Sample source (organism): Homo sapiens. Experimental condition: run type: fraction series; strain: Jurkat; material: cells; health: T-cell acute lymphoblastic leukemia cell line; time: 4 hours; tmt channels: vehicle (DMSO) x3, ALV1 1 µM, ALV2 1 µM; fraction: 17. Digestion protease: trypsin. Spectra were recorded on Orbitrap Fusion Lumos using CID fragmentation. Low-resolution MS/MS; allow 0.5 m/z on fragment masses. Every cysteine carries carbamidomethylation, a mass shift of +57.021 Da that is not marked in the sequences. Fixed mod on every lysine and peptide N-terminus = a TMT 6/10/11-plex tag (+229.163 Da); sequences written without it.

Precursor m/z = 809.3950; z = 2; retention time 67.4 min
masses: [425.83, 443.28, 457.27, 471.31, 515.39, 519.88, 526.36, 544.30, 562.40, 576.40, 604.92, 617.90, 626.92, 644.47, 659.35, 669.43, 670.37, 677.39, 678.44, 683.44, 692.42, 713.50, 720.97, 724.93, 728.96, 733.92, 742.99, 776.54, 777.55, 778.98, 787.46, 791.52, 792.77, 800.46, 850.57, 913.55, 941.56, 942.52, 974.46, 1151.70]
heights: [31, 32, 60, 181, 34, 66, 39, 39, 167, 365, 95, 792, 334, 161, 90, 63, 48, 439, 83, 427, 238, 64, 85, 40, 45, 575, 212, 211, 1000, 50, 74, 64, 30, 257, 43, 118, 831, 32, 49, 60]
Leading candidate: ATLECHPLTMTD (high, 99%)
Modified residues: only the fixed ones | Molecular formula: C65[13C]4H113N16[15N]O23S2 | Calculated mass: 1616.7741 Da | Precursor error: +0.8 ppm | Explained intensity: 52% | Backbone bonds with an ion: 7 of 11 | Protein match: Kinesin-like protein KIF2C (KIF2C, Q99661) | Location: 241-252 | Observed mass: 1616.775 Da | Termini: one end was not made by the enzyme | Order not shown by the fragments: A1-L3, C5-H6, P7-L8
Ion assignments:
677.39,y6
974.46,y8
515.39,b3
644.47,b4
941.56,b6
471.31,b6²⁺
1151.70,b8
576.40,b8²⁺
626.92,b9²⁺
692.42,b10²⁺
742.99,b11²⁺
562.40,y5-H2O
787.46,b5-NH3
776.54,a5
913.55,a6
659.35,y11²⁺ or y6-H2O
800.46,parent-H2O²⁺
678.44,y6 iso1
942.52,b6 iso1